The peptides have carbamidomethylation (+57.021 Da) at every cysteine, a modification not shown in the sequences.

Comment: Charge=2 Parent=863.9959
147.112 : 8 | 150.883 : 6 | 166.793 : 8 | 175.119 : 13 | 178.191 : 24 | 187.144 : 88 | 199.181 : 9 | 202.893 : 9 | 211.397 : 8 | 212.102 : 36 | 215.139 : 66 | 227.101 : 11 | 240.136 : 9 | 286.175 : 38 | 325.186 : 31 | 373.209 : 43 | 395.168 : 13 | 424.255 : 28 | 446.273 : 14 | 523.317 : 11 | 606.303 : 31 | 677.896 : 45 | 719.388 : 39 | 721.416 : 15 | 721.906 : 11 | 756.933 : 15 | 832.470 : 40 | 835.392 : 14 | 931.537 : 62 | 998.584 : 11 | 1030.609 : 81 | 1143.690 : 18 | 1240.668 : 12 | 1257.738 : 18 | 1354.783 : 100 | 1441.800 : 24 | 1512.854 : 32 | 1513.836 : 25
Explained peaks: y(1) at 147.112, y(4) at 446.273, y(5) at 606.303, y(6) at 719.388, y(7) at 832.470, y(8) at 931.537, y(9) at 1030.609, y(10) at 1143.690, y(11) at 1257.738, y(12) at 1354.783, y(12) 2+ at 677.896, y(13) at 1441.800, y(13) 2+ at 721.416, y(14) at 1512.854, y(14) 2+ at 756.933, b(2) at 215.139, b(3) at 286.175, b(4) at 373.209, a(2) at 187.144, internal PN at 212.102, internal PNI at 325.186, internal PNIV at 424.255
Best hit: TLASPNIVVILCGNKK (confidence 99%)
PTMs: only the fixed ones
Theoretical neutral mass: 1725.9811 Da
Matched intensity: 82%
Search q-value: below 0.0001
Protein match: Ras-related protein Rab-4B (RAB4B, P61018)
Protein's organism: Homo sapiens
Neutral mass: 1725.977 Da

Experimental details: Sample: Homo sapiens. Conditions of this sample: material: retinal pigment epithelium, organelle-enriched fraction; clinical group: early AMD (Minnesota Grading System stage 2). Enzyme used for proteolysis: trypsin. MS instrument: Orbitrap Fusion Lumos.